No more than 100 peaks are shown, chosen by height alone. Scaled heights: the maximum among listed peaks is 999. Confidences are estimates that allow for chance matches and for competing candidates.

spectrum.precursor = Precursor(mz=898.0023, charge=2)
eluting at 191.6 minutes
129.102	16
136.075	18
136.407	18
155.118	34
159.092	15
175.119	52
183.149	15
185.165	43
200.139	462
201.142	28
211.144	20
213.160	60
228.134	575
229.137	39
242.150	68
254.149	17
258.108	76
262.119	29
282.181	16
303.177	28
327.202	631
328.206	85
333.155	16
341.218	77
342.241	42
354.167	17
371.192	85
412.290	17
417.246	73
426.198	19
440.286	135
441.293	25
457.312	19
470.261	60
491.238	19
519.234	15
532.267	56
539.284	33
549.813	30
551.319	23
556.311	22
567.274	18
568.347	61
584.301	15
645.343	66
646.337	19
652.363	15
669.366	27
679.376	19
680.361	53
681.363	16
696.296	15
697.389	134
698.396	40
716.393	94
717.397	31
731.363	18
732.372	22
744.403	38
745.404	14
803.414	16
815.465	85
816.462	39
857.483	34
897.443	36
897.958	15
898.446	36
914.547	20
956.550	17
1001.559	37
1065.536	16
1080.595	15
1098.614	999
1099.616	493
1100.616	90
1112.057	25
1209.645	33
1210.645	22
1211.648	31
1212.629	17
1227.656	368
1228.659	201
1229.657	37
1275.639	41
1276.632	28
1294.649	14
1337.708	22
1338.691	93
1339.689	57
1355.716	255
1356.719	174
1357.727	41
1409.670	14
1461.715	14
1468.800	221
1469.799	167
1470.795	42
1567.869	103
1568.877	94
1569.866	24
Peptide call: (+57.02)-GIVLQEPSVVALDLER
Match confidence: 0.70
Annotated peaks:
* 175.119 = y1 +R
* 417.246 = y3 +LE
* 532.267 = y4 +D
* 716.393 = y6 +AL
* 815.465 = y7 +V
* 1001.559 = y9 +SV
* 1098.614 = y10 +P
* 549.813 = y10²⁺
* 1227.656 = y11 +E
* 1355.716 = y12 +Q
* 1468.800 = y13 +L
* 1567.869 = y14 +V
* 228.134 = b2 +(+57.02)-GI
* 327.202 = b3 +V
* 440.286 = b4 +L
* 568.347 = b5 +Q
* 697.389 = b6 +E
* 1080.595 = y10-H2O
* 1209.645 = y11-H2O
* 1337.708 = y12-H2O
* 1338.691 = y12-NH3
* 551.319 = b5-NH3
* 679.376 = b6-H2O
* 680.361 = b6-NH3
* 200.139 = a2
* 412.290 = a4
* 185.165 = internal IV-CO
* 213.160 = internal IV
* 242.150 = internal LQ
* 258.108 = internal QE
* 341.218 = internal VLQ
* 371.192 = internal LQE
* 470.261 = internal VLQE
* 201.142 = a2+i
* 229.137 = b2+i
* 328.206 = b3+i
* 441.293 = b4+i
* 681.363 = b6-NH3+i
* 698.396 = b6+i
* 717.397 = y6+i
* 816.462 = y7+i
* 1099.616 = y10+i
* 1100.616 = y10+2i
* 1210.645 = y11-H2O+i
* 1211.648 = y11-H2O+2i
* 1228.659 = y11+i
* 1229.657 = y11+2i
* 1339.689 = y12-NH3+i
* 1356.719 = y12+i
* 1357.727 = y12+2i
* 1469.799 = y13+i
* 1470.795 = y13+2i
* 1568.877 = y14+i

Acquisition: Sample conditions: organism: Synechococcus; treatment: cyanophage infection. Peptides were generated by digestion with trypsin. Tandem mass spectra were obtained on Q Exactive by means of HCD fragmentation.